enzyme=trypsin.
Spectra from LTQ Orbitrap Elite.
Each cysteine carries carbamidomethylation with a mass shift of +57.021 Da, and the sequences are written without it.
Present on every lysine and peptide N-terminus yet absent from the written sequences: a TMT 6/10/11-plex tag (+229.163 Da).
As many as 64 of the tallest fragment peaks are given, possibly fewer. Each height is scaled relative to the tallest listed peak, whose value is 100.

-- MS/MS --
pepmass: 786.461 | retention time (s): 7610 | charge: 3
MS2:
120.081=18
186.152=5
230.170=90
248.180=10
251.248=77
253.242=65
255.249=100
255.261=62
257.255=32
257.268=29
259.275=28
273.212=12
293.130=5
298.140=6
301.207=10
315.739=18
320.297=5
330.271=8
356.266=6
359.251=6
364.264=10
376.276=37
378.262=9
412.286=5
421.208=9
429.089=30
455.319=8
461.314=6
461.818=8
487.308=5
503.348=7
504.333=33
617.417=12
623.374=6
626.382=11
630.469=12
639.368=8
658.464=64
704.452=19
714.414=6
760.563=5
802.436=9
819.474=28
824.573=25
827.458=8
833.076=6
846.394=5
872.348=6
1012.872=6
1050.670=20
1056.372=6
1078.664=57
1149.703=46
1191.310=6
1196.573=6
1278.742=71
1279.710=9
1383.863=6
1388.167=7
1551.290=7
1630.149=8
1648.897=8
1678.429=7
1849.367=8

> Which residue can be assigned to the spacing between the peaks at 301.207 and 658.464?
Gap of 357.257 observed, consistent with residue mass 357.258 for lysine (K) with a TMT 6/10/11-plex tag.

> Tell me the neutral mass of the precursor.
Take the m/z, subtract 1.00728, multiply what remains by 3, and you get 2356.361 Da.

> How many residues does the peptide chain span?
It contains 15 residues.

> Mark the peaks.
230.170 -> intact tag | 1278.742 -> b_8 | 658.464 -> b_2 | 1078.664 -> b_6 | 1149.703 -> b_7 | 376.276 -> y_1 | 504.333 -> y_2 | 819.474 -> y_5 | 1050.670 -> a_6 | 704.452 -> y_4 | 120.081 -> imm(F) | 630.469 -> a_2 | 273.212 -> a_1 | 617.417 -> y_3 | 301.207 -> b_1 | 1279.710 -> y_9 | 421.208 -> int PPPE | 378.262 -> b_3^2 | 827.458 -> b_11^2 | 298.140 -> int PEA | 359.251 -> y_1-NH3 | 487.308 -> y_2-NH3

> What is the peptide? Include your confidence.
AKPPPEAEFLDSLQK, probability 99%

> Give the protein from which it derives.
EPS8 signaling adaptor L2 (EPS8L2, A0A3Q2DR17), residues 296 to 310.

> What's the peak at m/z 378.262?
m/z 378.262 is b_3^2: the first 3 residues (AKP), charge 2+.

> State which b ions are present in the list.
b1, b2, b3, b6, b7, b8 and b11.

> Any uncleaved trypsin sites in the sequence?
None were missed.